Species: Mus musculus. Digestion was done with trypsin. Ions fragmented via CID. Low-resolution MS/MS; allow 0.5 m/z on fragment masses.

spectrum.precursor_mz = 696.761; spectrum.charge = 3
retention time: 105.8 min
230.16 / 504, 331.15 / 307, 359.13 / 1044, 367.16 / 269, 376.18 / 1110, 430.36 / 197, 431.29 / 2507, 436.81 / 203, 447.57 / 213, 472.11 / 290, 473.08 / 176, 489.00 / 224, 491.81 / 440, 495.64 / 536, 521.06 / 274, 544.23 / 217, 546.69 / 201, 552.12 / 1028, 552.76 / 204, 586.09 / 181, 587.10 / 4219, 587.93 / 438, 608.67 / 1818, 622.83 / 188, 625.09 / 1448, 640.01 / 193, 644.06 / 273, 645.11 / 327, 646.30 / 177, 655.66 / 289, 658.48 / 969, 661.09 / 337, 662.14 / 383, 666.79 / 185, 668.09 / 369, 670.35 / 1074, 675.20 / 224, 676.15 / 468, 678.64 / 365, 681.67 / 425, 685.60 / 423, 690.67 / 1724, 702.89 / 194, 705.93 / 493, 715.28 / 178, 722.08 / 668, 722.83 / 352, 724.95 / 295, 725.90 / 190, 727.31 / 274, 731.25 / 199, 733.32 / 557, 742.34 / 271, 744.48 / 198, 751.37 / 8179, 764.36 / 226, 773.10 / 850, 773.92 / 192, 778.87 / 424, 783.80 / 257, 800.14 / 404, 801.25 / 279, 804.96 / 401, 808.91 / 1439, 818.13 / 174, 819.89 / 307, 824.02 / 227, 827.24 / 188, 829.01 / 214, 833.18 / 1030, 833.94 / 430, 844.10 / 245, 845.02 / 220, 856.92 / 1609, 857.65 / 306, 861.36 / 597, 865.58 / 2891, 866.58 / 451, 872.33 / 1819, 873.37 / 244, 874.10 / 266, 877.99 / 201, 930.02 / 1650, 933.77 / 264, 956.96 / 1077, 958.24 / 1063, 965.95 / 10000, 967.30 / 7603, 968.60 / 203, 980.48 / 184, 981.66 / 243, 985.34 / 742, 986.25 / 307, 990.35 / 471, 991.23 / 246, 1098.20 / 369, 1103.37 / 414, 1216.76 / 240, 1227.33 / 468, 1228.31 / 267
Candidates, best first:
* (tmt)-EIDWVLLEQK(tmt)K(tmt) (0.99)
Modified residues: a TMT 6/10/11-plex tag on the N-terminus, a TMT 6/10/11-plex tag on K10 and a TMT 6/10/11-plex tag on K11; Monoisotopic mass: 2087.2599 Da; Intensity explained: 53%; Protein match: Protein kinase C epsilon type (Prkce, P16054); Protein's organism: Mus musculus; Measured neutral mass: 2087.261 Da
Explained peaks: 359.13 -> b1 or y1-17 | 376.18 -> y1 | 431.29 -> y3^2 | 472.11 -> b2 | 552.12 -> y5^2 | 587.10 -> b3 | 587.93 -> b3 iso1 | 608.67 -> y6^2 | 658.48 -> y7^2 | 690.67 -> precursor-18^3 | 733.32 -> y2 | 751.37 -> y8^2 | 773.10 -> b4 | 773.92 -> b4 iso1 | 808.91 -> y9^2 | 856.92 -> b10^2 | 861.36 -> y3 | 865.58 -> y10^2 | 872.33 -> b5 | 873.37 -> b5 iso1 | 967.30 -> b6-18 | 985.34 -> b6 | 986.25 -> b6 iso1 | 990.35 -> y4 | 991.23 -> y4 iso1